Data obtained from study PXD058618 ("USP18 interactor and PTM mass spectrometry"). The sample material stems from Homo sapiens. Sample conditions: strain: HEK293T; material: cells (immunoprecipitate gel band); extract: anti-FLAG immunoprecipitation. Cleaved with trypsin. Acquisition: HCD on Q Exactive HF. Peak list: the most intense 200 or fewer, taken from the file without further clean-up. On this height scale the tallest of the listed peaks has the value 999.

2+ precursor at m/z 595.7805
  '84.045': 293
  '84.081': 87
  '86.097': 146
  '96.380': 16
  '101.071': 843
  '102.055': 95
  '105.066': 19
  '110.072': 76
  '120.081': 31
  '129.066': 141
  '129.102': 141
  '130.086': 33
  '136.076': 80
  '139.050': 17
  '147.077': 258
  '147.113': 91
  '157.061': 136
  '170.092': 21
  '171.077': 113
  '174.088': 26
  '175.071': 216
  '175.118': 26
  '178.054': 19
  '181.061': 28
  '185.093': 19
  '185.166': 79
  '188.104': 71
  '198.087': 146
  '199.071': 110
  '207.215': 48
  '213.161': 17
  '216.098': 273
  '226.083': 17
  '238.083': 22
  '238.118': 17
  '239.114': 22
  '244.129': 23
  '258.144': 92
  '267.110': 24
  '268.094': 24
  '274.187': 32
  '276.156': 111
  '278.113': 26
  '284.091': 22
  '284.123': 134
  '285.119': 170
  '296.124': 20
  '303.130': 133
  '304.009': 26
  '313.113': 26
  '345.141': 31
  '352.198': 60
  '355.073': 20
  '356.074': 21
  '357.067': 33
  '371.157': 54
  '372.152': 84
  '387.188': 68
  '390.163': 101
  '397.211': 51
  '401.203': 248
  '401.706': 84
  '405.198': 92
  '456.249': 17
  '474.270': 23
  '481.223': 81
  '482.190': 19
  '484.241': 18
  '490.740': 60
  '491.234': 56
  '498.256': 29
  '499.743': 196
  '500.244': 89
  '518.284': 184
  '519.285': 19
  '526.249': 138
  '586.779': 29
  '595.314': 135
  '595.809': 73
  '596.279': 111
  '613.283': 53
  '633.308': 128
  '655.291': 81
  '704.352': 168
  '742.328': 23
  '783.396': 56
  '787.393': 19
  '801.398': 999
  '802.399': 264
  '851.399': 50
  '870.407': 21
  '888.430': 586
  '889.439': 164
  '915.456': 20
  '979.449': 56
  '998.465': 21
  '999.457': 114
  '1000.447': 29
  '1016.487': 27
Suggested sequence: SSQSPADLEEK
Conf.: very strong, 99%
Modifications: none
Precursor mass error: +0.2 ppm
Protein: Ubl carboxyl-terminal hydrolase 18 (USP18, Q9UMW8)
Species: Homo sapiens
Peptide ends: one end was not made by the enzyme
Assignments:
- y_7, 801.398
- immonium Q, 101.071
- y_8, 888.430
- immonium E-H2O, 84.045
- int SQ, 216.098
- y_7 isotope, 802.399
- a_2, 147.077
- y_7 2+, 401.203
- b_2, 175.071
- y_9-H2O 2+, 499.743
- y_4, 518.284
- b_3-H2O, 285.119
- y_6, 704.352
- y_8 isotope, 889.439
- immonium L/I, 86.097
- int SQ-H2O, 198.087
- y_1-H2O, 129.102
- int PADLE, 526.249
- b_2-H2O, 157.061
- int PAD, 284.123
- b_3, 303.130
- y_5, 633.308
- y_9-NH3, 999.457
- y_2, 276.156
- b_4, 390.163
- immonium E, 102.055
- y_2-H2O, 258.144
- y_3, 405.198
- y_1, 147.113
- y_9-H2O 2+ isotope, 500.244
- immonium K-NH3, 84.081
- y_7 2+ isotope, 401.706
- b_4-H2O, 372.152
- int PADLEE, 655.291
- int SQ-CO, 188.104
- y_3-H2O, 387.188
- int SPAD, 371.157
- int PADL, 397.211
- y_1-NH3, 130.086
- prec-H2O 2+, 586.779
- y_9, 1016.487
- y_4 isotope, 519.285
- int SP, 185.093